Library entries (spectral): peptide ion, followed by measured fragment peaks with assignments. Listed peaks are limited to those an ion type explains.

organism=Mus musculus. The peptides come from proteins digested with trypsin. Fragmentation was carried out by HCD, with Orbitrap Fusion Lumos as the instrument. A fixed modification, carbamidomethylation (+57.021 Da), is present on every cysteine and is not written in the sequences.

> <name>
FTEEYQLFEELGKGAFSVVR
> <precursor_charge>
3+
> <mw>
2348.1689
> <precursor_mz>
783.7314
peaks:
175.119 48 y(1)
221.128 100 a(2)
231.113 48 b(2)-H2O
249.124 79 b(2)
360.149 35 b(3)-H2O
607.364 22 y(5)
735.414 100 y(7)
776.438 19 y(14)++
776.935 33 y(14)++ isotope
777.431 42 y(14)++ 2nd isotope
840.464 18 y(15)++
920.530 90 y(9)
986.503 16 y(17)++
1033.611 33 y(10)
1034.608 39 y(10) isotope
1162.660 18 y(11)
1291.703 33 y(12)
1438.790 34 y(13)
Reliability: 99%

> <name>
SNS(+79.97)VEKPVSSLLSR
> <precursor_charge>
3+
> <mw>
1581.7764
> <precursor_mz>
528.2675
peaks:
169.134 19 int(PV-CO)
175.119 21 y(1)
185.056 19 b(2)-NH3
197.128 10 int(PV)
202.082 25 b(2)
240.135 27 int(EK-H2O)
258.145 6 int(EK)
262.151 20 y(2)
271.104 23 b(3)-H3PO4
370.173 10 b(4)-H3PO4
375.236 61 y(3)
429.756 15 y(8)++
488.320 29 y(4)
493.805 16 y(9)++
495.607 6 precursor-H3PO4+++
499.216 6 b(5)-H3PO4
549.322 8 y(10)-H2O++
558.327 7 y(10)++
575.352 45 y(5)
607.858 6 y(11)++
642.370 42 y(12)-H3PO4++
644.374 23 y(6)-H2O
662.385 100 y(6)
691.365 6 y(12)++
699.389 6 y(13)-H3PO4++
986.600 8 y(9)
Reliability: 99%

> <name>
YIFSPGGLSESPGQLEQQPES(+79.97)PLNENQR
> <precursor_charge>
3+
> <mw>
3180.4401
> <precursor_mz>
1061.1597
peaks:
175.119 11 y(1)
212.103 9 int(PGG)
227.103 8 int(PE)
249.160 42 a(2)
277.155 26 b(2)
283.140 30 int(PGQ)
303.179 9 y(2)
325.187 13 int(PLN)
394.101 13 int(PES(+79.97))
412.220 10 int(PGGLS)
417.221 22 y(3)
470.236 20 y(8)-H3PO4++
511.255 7 b(4)
525.268 16 int(PGQLE)
541.263 9 int(PGGLSE)
546.263 23 y(4)
583.284 14 y(10)-H3PO4++
632.273 26 y(10)++
643.285 7 y(5)-NH3
653.330 11 int(PGQLEQ)
660.308 43 y(5)
773.384 10 y(6)
853.420 10 y(7)-NH3
870.441 78 y(7)
939.462 21 y(8)-H3PO4
1068.508 18 y(9)-H3PO4
1165.559 100 y(10)-H3PO4
1263.538 34 y(10)
1293.611 8 y(11)-H3PO4
Reliability: 99%